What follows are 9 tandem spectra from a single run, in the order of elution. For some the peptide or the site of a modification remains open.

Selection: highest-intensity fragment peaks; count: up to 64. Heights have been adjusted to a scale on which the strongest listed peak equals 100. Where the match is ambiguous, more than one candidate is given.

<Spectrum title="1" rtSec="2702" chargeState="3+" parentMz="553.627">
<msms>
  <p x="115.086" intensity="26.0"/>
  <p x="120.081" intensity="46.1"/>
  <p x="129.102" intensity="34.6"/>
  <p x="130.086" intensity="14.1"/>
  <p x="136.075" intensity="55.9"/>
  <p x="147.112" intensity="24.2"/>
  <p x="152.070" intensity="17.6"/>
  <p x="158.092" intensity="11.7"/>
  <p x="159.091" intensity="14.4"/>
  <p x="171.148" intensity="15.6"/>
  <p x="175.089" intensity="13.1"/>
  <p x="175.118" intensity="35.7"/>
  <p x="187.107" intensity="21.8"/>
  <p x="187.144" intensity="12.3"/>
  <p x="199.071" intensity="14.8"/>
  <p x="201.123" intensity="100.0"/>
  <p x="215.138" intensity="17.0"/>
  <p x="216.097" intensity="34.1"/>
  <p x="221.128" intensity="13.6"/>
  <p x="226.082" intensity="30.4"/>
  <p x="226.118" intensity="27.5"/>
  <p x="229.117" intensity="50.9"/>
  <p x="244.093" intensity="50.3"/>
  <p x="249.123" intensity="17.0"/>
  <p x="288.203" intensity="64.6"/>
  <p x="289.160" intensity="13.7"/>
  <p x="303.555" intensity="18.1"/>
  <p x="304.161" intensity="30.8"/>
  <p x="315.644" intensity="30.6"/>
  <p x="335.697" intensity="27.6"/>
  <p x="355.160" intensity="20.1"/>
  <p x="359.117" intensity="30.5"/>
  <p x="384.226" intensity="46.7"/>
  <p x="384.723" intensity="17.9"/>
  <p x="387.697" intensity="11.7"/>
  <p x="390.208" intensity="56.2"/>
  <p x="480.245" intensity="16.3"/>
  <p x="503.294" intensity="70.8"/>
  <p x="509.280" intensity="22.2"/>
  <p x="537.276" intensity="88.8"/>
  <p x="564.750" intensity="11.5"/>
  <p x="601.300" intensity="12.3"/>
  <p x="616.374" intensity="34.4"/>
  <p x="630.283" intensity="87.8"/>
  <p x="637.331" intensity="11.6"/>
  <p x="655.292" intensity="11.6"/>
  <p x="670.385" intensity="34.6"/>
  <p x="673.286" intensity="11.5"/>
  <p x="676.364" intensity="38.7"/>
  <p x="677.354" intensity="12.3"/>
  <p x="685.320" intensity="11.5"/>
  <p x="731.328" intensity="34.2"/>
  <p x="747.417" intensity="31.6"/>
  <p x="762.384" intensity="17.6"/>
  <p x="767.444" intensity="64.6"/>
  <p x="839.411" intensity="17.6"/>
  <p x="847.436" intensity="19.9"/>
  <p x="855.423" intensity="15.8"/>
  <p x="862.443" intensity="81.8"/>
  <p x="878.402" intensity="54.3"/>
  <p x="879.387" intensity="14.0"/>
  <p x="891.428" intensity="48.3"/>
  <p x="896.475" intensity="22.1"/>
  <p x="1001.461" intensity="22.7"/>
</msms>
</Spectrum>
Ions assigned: [(175.118, "y1+"), (288.203, "y2+"), (670.385, "y6+"), (335.697, "y6++"), (767.444, "y7+"), (384.226, "y7++"), (896.475, "y8+"), (537.276, "b5+"), (762.384, "b7+"), (891.428, "b8+"), (158.092, "y1-NH3+"), (509.280, "a5+"), (355.160, "int EPQ"), (480.245, "int PPAVD")]
Likeliest peptide: RGPPEPQEPPAVDLR with an M+1 precursor (highly likely)
Intensity explained: 26%; Precursor neutral mass: 1657.859 Da (M+1 peak); Order not fixed by the main ion series: R1-E5, P6-Q7, P10-D13

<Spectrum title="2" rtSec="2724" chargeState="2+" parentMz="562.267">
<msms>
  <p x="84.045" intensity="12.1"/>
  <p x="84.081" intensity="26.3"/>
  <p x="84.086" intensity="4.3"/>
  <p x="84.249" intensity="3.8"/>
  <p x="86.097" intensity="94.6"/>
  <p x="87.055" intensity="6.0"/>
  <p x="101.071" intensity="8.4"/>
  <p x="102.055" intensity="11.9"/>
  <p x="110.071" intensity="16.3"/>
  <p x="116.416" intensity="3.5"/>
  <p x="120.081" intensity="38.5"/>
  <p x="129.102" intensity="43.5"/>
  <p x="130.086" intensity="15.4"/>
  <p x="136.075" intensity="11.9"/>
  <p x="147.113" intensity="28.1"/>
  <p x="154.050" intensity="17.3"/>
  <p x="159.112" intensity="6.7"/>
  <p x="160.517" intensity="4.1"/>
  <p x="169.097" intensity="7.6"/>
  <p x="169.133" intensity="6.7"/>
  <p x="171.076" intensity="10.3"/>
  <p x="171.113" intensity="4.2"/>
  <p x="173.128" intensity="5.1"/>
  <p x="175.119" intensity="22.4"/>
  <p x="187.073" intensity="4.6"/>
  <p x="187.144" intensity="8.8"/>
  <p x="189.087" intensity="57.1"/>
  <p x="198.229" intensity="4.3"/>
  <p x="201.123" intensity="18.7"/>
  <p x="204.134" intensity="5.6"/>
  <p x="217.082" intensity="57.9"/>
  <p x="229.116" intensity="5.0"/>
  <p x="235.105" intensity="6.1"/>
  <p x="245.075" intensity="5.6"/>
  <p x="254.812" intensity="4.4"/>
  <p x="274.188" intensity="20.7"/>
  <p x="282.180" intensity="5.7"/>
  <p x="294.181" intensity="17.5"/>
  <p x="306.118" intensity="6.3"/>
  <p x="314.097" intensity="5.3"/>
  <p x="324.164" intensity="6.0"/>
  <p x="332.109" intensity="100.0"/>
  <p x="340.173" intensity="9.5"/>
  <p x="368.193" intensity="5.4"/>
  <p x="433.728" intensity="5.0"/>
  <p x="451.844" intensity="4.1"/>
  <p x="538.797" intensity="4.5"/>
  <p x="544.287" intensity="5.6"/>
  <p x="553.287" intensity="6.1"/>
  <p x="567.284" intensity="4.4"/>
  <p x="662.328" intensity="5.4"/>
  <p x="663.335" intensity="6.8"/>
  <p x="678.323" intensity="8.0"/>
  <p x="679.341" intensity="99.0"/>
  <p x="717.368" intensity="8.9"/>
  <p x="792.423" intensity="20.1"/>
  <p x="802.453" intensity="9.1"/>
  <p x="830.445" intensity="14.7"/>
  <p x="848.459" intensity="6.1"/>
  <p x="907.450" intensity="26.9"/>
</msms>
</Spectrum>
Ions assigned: [(175.119, "y1+"), (274.188, "y2+"), (679.341, "y5+"), (340.173, "y5++"), (792.423, "y6+"), (907.450, "y7+"), (217.082, "b2+"), (332.109, "b3+"), (314.097, "b3-H2O+"), (189.087, "a2+"), (201.123, "int DL-CO"), (229.116, "int DL"), (245.075, "int ED"), (84.045, "E-H2O immonium"), (86.097, "L/I immonium"), (102.055, "E immonium"), (136.075, "Y immonium")]
Likeliest peptide: SEDLP[Oxidation]YEVR (more likely than not)
Precursor neutral mass: 1122.519 Da

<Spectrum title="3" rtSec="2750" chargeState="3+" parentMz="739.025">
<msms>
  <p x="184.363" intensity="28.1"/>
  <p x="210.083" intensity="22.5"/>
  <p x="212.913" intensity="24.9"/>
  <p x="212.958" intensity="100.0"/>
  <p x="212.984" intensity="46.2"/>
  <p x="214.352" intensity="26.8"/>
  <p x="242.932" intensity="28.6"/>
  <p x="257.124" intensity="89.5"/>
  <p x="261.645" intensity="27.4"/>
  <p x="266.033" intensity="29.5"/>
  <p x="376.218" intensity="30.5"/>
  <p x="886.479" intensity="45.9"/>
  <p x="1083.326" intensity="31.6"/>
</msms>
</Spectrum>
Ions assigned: [(376.218, "y4+"), (886.479, "y8+"), (257.124, "b3+")]
Likeliest peptide: GAQVNAVNQN[Deamidated]GC[Propionamide]TPLHYAASK (less likely) / GAQVNAVN[Deamidated]QNGC[Propionamide]TPLHYAASK (less likely) / GAQVN[Deamidated]AVNQNGC[Propionamide]TPLHYAASK (less likely) / GAQVNAVNQNGC[Propionamide]TPLHYAASK with an M+1 precursor (less likely)
Precursor neutral mass: 2214.053 Da

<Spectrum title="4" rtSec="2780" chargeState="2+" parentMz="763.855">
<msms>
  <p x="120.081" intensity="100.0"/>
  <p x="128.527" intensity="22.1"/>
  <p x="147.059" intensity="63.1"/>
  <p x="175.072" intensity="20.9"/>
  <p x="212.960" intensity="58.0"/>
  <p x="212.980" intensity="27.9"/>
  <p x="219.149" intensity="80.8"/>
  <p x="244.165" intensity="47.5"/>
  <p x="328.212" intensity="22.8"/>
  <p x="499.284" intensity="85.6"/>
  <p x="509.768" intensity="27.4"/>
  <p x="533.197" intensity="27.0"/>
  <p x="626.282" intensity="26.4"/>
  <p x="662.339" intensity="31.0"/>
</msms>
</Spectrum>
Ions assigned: [(244.165, "y2+"), (499.284, "y5+"), (662.339, "y6+"), (219.149, "a2+"), (120.081, "F immonium")]
Likeliest peptide: FVC[Propionamide]NDDVYPGTPK with an M+1 precursor (highly likely)
Intensity explained: 54%; Precursor neutral mass: 1525.695 Da (M+1 peak); Order not fixed by the main ion series: F1-V7, P9-T11, P12-K13

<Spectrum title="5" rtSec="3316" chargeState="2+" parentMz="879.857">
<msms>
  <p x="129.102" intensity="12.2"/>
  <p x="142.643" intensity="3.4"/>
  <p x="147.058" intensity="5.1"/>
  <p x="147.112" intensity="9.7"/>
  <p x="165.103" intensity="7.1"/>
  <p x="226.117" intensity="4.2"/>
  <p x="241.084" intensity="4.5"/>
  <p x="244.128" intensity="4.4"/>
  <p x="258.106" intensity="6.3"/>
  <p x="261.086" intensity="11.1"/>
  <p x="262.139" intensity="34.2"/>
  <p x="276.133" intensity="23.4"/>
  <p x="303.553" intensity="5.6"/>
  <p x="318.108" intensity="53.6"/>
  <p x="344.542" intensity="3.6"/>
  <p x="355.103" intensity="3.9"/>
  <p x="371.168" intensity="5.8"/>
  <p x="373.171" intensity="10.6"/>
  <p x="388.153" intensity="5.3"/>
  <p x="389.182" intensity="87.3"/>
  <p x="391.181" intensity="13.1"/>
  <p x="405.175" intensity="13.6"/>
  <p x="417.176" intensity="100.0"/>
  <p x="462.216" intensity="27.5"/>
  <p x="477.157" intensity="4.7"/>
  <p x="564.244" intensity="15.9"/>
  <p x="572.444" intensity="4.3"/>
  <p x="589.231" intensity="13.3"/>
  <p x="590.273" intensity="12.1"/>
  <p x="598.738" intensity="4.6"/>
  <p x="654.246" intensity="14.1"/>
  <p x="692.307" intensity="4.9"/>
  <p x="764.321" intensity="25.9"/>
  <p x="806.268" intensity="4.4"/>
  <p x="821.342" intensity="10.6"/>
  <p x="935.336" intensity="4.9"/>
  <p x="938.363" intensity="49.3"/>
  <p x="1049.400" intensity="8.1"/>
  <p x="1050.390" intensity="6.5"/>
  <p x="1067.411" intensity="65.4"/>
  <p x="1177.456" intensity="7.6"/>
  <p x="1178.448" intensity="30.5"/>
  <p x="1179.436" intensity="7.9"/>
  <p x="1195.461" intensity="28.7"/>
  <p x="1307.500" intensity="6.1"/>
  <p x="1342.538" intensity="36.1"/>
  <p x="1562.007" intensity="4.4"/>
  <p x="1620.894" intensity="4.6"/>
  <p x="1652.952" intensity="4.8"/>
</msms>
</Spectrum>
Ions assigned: [(147.112, "y1+"), (262.139, "y2+"), (391.181, "y3+"), (462.216, "y4+"), (590.273, "y5+"), (764.321, "y6+"), (938.363, "y7+"), (1067.411, "y8+"), (1195.461, "y9+"), (1342.538, "y10+"), (261.086, "b2+"), (318.108, "b3+"), (417.176, "b4+"), (564.244, "b5+"), (692.307, "b6+"), (821.342, "b7+"), (129.102, "y1-H2O+"), (244.128, "y2-H2O+"), (373.171, "y3-H2O+"), (1049.400, "y8-H2O+"), (1050.390, "y8-NH3+"), (1177.456, "y9-H2O+"), (1178.448, "y9-NH3+"), (589.231, "y9-H2O++"), (389.182, "a4+"), (258.106, "int QE"), (276.133, "int FQ"), (405.175, "int FQE"), (477.157, "int C[Propionamide]C[Propionamide]Q")]
Likeliest peptide: YN[Ammonia-loss]GVFQEC[Propionamide]C[Propionamide]QAEDK (more likely than not)
Precursor neutral mass: 1757.699 Da

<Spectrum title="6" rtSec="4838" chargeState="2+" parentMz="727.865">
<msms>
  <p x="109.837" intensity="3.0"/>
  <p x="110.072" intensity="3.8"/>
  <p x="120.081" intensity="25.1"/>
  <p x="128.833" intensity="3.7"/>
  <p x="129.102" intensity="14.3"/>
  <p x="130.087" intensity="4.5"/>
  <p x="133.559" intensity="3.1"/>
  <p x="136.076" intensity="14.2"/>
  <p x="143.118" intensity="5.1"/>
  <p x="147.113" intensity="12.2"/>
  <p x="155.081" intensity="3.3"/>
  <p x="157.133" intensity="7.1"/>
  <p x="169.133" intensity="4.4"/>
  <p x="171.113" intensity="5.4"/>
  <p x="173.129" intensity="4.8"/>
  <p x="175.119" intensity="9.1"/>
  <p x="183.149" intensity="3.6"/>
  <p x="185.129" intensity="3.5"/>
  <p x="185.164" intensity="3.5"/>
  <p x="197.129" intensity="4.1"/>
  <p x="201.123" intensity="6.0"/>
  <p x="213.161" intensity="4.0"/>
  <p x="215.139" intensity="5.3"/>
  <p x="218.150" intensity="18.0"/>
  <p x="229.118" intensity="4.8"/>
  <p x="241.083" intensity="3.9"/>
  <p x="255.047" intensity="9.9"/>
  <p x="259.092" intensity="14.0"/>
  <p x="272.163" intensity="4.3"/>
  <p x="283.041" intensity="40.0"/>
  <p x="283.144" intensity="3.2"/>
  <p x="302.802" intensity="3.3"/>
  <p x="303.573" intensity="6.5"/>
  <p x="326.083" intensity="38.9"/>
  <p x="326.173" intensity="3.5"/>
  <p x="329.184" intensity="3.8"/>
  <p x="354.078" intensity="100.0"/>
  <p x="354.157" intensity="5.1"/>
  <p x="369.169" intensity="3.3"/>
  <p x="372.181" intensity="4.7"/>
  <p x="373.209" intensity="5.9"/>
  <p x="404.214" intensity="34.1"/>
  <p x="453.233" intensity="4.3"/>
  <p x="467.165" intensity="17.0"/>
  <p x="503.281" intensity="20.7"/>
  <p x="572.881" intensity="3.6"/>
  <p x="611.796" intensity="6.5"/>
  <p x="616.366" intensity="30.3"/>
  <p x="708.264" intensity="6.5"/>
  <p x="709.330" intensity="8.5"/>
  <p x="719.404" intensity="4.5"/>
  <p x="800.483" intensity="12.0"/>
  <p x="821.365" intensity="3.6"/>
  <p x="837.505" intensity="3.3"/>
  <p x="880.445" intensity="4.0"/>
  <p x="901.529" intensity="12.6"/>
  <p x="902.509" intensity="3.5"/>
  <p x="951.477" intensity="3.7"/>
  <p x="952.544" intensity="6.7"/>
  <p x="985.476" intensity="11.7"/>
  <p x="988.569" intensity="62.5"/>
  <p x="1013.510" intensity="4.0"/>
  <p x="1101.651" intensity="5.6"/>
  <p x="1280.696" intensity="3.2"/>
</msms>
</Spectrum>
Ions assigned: [(147.113, "y1+"), (218.150, "y2+"), (404.214, "y4+"), (503.281, "y5+"), (616.366, "y6+"), (800.483, "y8+"), (901.529, "y9+"), (988.569, "y10+"), (1101.651, "y11+"), (283.041, "b2+"), (354.078, "b3+"), (467.165, "b4+"), (129.102, "y1-H2O+"), (130.087, "y1-NH3+"), (201.123, "y2-NH3+"), (329.184, "y3-H2O+"), (708.264, "b7-H2O+"), (255.047, "a2+"), (326.083, "a3+"), (157.133, "int AL-CO"), (185.129, "int AL"), (185.164, "int LV-CO"), (213.161, "int LV"), (373.209, "int ALST")]
Likeliest peptide: C[Trioxidation]MALSTAILVGEAK (highly likely)
Intensity explained: 68%; Precursor neutral mass: 1453.715 Da; Order not fixed by the main ion series: C1-M2, A7-I8, G11-E12

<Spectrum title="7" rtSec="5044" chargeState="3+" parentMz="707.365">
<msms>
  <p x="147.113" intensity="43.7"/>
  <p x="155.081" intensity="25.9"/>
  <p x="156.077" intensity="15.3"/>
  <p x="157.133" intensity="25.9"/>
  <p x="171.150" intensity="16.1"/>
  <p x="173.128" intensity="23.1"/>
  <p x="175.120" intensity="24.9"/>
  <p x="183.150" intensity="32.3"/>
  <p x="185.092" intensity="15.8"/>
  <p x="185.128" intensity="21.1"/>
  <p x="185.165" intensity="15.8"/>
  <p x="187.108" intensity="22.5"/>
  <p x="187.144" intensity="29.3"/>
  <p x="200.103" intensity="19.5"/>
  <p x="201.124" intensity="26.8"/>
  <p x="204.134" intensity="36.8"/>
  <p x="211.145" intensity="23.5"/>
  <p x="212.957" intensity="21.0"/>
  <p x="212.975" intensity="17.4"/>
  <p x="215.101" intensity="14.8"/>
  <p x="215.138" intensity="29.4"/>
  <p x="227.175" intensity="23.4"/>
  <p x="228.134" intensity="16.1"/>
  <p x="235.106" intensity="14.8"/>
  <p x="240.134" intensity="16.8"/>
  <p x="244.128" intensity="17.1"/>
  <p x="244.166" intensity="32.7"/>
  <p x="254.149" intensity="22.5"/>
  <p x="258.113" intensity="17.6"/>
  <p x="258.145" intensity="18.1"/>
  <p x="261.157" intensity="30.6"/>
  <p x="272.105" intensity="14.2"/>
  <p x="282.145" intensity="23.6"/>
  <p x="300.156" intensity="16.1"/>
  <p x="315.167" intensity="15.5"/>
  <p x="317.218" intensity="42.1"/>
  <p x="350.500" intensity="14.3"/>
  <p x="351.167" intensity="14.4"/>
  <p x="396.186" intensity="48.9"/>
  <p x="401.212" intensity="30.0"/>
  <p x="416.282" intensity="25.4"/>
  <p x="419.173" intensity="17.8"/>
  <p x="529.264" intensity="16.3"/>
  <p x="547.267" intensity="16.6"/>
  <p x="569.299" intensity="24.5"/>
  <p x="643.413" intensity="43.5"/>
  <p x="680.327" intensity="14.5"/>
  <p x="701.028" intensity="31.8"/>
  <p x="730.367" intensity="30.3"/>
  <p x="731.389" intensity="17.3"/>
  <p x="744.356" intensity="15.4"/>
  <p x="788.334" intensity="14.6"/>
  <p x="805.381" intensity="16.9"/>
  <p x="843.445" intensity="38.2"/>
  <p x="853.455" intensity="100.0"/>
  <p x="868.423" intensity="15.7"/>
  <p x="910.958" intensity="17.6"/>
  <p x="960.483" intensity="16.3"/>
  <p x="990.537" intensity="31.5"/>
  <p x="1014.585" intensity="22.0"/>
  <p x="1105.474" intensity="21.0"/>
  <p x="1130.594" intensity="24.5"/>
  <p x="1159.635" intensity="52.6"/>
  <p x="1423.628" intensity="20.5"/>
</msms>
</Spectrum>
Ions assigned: [(147.113, "y1+"), (204.134, "y2+"), (317.218, "y3+"), (416.282, "y4+"), (1159.635, "y10+"), (853.455, "y14++"), (910.958, "y15++"), (200.103, "b2+"), (529.264, "b9++"), (187.108, "y2-NH3+"), (282.145, "b3-NH3+"), (396.186, "b4-H2O+"), (701.028, "precursor-H2O+++"), (419.173, "int PC[Propionamide]F"), (547.267, "int PC[Propionamide]FK"), (744.356, "int PEFEQI")]
Likeliest peptide: QAVDPC[Propionamide]FKPEFEQIVLGK with an M+1 precursor (highly likely) / Q[Deamidated]AVDPC[Propionamide]FKPEFEQIVLGK (less likely)
Intensity explained: 34%; Precursor neutral mass: 2119.073 Da (M+1 peak); Order not fixed by the main ion series: Q1-A2, P5-K8, E10-I14

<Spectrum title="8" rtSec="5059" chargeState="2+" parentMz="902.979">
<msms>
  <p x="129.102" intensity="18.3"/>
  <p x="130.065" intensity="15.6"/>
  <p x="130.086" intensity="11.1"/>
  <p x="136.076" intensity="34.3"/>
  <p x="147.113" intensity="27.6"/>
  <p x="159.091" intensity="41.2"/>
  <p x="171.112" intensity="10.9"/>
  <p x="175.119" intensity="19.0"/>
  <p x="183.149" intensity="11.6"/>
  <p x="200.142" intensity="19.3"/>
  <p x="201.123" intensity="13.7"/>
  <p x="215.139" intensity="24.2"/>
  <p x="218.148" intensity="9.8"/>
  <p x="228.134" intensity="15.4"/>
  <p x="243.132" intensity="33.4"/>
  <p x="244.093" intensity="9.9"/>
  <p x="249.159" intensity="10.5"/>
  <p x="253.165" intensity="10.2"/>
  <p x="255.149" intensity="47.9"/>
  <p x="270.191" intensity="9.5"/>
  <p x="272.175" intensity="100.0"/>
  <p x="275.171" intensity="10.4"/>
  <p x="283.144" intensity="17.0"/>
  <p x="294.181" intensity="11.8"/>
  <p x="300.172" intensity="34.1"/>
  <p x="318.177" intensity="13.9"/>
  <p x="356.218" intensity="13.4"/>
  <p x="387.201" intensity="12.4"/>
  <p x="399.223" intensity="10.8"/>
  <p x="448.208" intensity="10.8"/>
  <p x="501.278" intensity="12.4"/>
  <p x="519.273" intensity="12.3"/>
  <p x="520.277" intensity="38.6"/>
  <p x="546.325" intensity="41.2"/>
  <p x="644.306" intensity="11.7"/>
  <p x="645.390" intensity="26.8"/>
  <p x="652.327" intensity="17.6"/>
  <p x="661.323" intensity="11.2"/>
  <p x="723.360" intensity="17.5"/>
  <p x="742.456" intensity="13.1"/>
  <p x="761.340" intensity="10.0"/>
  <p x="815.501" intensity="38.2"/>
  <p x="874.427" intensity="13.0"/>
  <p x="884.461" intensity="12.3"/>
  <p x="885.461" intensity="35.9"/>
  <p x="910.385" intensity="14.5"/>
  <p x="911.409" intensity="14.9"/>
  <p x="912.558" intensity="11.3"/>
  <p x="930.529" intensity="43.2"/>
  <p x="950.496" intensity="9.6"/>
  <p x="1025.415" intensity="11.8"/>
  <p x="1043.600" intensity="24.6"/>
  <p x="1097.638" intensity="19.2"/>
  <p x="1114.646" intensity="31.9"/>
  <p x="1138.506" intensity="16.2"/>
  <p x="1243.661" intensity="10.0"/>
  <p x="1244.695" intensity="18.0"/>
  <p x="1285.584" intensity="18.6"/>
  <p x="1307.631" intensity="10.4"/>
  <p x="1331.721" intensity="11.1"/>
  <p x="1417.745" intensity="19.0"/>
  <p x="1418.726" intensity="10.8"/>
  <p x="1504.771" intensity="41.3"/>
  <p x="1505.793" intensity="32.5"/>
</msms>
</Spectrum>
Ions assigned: [(147.113, "y1+"), (218.148, "y2+"), (275.171, "y3+"), (546.325, "y6+"), (645.390, "y7+"), (815.501, "y9+"), (930.529, "y10+"), (1043.600, "y11+"), (1114.646, "y12+"), (1417.745, "y15+"), (1504.771, "y16+"), (300.172, "b2+"), (387.201, "b3+"), (761.340, "b7+"), (874.427, "b8+"), (129.102, "y1-H2O+"), (130.086, "y1-NH3+"), (201.123, "y2-NH3+"), (1097.638, "y12-NH3+"), (272.175, "a2+"), (171.112, "int GI"), (215.139, "int TL"), (399.223, "int LDGI"), (159.091, "W immonium")]
Likeliest peptide: WLSSSEALDGIVGTLGAK with an M+1 precursor (almost certain)
Intensity explained: 48%; Precursor neutral mass: 1803.943 Da (M+1 peak); Order not fixed by the main ion series: W1-L2, S4-E6, G10-I11, G13-L15

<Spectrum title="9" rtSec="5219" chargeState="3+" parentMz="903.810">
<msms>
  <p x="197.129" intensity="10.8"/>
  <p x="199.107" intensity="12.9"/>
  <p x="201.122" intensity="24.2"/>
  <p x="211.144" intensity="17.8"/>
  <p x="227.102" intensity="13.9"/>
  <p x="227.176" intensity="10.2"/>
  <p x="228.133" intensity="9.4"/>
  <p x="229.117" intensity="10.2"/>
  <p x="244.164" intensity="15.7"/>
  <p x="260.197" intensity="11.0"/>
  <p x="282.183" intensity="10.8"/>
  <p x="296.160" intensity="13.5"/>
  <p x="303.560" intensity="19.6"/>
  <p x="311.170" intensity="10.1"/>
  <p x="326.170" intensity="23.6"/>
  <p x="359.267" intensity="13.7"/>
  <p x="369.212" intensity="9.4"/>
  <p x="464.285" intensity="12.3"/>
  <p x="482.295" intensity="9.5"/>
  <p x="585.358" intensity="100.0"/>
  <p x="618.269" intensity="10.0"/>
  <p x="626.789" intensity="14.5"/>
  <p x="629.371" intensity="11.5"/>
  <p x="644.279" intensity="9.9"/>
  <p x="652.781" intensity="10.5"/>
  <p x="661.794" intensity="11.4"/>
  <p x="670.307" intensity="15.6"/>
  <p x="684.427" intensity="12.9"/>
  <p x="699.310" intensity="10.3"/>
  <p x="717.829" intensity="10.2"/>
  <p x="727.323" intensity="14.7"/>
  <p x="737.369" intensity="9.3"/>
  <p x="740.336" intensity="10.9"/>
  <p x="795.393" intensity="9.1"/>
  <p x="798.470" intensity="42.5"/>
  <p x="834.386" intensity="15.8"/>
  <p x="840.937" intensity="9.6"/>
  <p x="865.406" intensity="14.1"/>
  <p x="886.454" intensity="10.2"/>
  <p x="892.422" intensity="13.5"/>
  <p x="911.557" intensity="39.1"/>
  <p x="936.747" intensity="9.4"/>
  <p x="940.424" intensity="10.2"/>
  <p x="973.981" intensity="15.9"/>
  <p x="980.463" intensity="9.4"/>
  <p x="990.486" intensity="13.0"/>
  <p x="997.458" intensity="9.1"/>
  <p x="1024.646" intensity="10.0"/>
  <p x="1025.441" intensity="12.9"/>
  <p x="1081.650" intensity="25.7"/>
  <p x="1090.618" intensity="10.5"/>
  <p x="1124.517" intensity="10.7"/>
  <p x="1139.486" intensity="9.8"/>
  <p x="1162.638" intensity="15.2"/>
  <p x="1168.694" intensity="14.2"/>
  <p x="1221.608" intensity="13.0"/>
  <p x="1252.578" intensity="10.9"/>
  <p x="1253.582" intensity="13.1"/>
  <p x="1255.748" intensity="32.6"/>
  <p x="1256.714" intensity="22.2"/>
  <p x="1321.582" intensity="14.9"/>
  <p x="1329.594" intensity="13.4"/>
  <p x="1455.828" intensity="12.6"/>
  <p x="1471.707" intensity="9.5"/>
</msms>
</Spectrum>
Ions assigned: [(260.197, "y2+"), (359.267, "y3+"), (585.358, "y5+"), (684.427, "y6+"), (798.470, "y7+"), (911.557, "y8+"), (1024.646, "y9+"), (1081.650, "y10+"), (1168.694, "y11+"), (1255.748, "y12+"), (1455.828, "y14+"), (727.323, "b7+"), (1025.441, "b10+"), (1139.486, "b11+"), (1252.578, "b12+"), (626.789, "b12++"), (670.307, "b13++"), (311.170, "b4-H2O+"), (618.269, "b12-NH3++"), (1321.582, "b13-H2O+"), (661.794, "b13-NH3++"), (997.458, "a10+"), (197.129, "int VP"), (199.107, "int PE-CO"), (201.122, "int SI"), (227.102, "int PE"), (227.176, "int LL"), (228.133, "int NL"), (229.117, "int EV"), (326.170, "int VPE"), (1253.582, "b12+ isotope")]
Likeliest peptide: GASISHC[Propionamide]PNSNLSLSSGLLNVPEVLK with an M+2 precursor (almost certain)
Intensity explained: 59%; Precursor neutral mass: 2708.408 Da (M+2 peak); Order not fixed by the main ion series: G1-C7, P8-S10, P22-E23, L25-K26

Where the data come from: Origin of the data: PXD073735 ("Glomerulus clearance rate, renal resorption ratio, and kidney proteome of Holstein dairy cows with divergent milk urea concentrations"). The sample was obtained from Bos taurus. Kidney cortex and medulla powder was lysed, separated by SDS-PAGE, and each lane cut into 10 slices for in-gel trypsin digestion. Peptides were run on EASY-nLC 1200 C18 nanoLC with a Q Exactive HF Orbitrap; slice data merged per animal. Sample conditions: strain: German Holstein; material: kidney cortex and medulla; medium: total mixed ration, 15% crude protein. Cleaved with trypsin. Measurements were performed with Q Exactive HF as the instrument.